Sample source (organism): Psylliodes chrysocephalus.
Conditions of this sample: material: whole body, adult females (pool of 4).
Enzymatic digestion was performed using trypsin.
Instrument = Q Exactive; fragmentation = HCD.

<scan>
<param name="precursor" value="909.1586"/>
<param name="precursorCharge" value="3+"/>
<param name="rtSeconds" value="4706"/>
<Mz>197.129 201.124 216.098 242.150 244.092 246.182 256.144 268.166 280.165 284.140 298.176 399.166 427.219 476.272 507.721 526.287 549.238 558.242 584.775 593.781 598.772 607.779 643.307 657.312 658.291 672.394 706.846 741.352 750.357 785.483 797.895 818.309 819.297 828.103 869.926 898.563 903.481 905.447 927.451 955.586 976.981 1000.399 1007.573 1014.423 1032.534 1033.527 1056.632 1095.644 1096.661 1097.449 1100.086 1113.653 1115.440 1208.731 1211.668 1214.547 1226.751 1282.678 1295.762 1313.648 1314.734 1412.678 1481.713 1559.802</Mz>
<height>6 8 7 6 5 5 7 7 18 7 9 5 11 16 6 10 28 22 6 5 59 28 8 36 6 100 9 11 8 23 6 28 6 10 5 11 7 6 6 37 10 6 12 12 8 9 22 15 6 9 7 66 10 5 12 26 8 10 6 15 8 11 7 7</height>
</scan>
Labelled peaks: 246.182 (y2 +VK) | 476.272 (y4 +TE) | 672.394 (y6 +PV) | 785.483 (y7 +I) | 898.563 (y8 +L) | 955.586 (y9 +G) | 1056.632 (y10 +T) | 1113.653 (y11 +G) | 1226.751 (y12 +L) | 818.309 (b7) | 1014.423 (b9 +PV) | 507.721 (b9 2+) | 558.242 (b10 2+ +T) | 1214.547 (b11 +V) | 607.779 (b11 2+) | 657.312 (b12 2+ +V) | 1412.678 (b13 +V) | 706.846 (b13 2+) | 750.357 (b14 2+ +S) | 1095.644 (y11-H2O) | 1208.731 (y12-H2O) | 1295.762 (y13-H2O) | 549.238 (b10-H2O 2+) | 598.772 (b11-H2O 2+) | 1481.713 (b14-H2O) | 741.352 (b14-H2O 2+) | 797.895 (b15-H2O 2+) | 905.447 (b18-H2O 2+) | 903.481 (parent-NH3 3+) | 197.129 (int PV) | 201.124 (int VT) | 216.098 (int GTG) | 280.165 (int PVT-H2O) | 298.176 (int PVT) | 427.219 (int PVTE) | 526.287 (int PVTEV)
Likeliest peptide: GREDEAC[+57.0215]PVTVVVSLGTGLIPVTEVK
ID confidence: 0.90
Lower-ranked matches: -
Modifications: carbamidomethylation on C7
Formula: C118H201N31O40S
Monoisotopic mass: 2724.4368 Da
Error: +6.3 ppm
Share of listed intensity explained: 76%
Protein's organism: Psylliodes chrysocephalus
Order not fixed by the main ion series: G1-C7, P8-V9, P21-V22, T23-E24, V25-K26